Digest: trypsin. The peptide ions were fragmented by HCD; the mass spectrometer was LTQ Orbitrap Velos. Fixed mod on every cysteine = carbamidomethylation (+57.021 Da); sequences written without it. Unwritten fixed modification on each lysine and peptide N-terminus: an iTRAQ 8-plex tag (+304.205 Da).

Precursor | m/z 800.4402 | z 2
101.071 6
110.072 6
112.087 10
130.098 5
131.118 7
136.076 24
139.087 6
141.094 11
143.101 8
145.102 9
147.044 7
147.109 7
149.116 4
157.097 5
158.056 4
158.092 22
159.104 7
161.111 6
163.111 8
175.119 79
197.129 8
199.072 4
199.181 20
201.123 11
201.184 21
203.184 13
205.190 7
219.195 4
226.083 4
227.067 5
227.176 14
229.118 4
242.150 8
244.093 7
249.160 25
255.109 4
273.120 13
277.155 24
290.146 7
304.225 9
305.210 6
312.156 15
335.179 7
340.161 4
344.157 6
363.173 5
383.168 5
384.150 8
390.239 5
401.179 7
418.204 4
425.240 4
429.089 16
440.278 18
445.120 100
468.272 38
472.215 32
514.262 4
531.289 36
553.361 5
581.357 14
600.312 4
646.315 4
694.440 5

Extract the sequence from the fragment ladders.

The precursor is at m/z 800.4402, its charge is 2+, and its neutral mass is 1598.866 Da.

Stepping through the y ions from the C-terminus, beginning from water plus a proton (19.018):
y1 175.119: +156.101 = R
y2 290.146: +115.027 = D
y3 418.204: +128.058 = Q
y4 531.289: +113.085 = L/I
y5 646.315: +115.026 = D
Difference between MH+ and the last y ion: 953.56 = a gap, not read here

Series: b; read from: N-terminus; start: a proton (1.007):
b1 468.272: +467.265 = Y with the terminal +304.21
b2 581.357: +113.085 = L/I
b3 694.440: +113.083 = L/I

Across the two ladders, b 694.440 to the complement of y 646.315: 260.13 = a gap, perhaps L/I + M(+15.99), or P + Y

So far the sequence reads YLL<260.13>DLQDR, with masses in place of the unread parts. L = Leu or Ile.

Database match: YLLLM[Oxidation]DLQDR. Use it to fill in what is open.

260.13: LM[Oxidation], 260.119 by calculation
Its calculated mass is 1598.864 Da, and the precursor gives 1598.866.

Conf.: very high
What each peak is: 175.119 -> y1 +R, 290.146 -> y2 +D, 418.204 -> y3 +Q, 531.289 -> y4 +L, 646.315 -> y5 +D, 468.272 -> b1 +Y, 581.357 -> b2 +L, 694.440 -> b3 +L, 158.092 -> y1-NH3, 273.120 -> y2-NH3, 401.179 -> y3-NH3, 514.262 -> y4-NH3, 440.278 -> a1, 553.361 -> a2, 101.071 -> Q immonium, 112.087 -> R-NH3 immonium, 136.076 -> Y immonium, 305.210 -> tag ion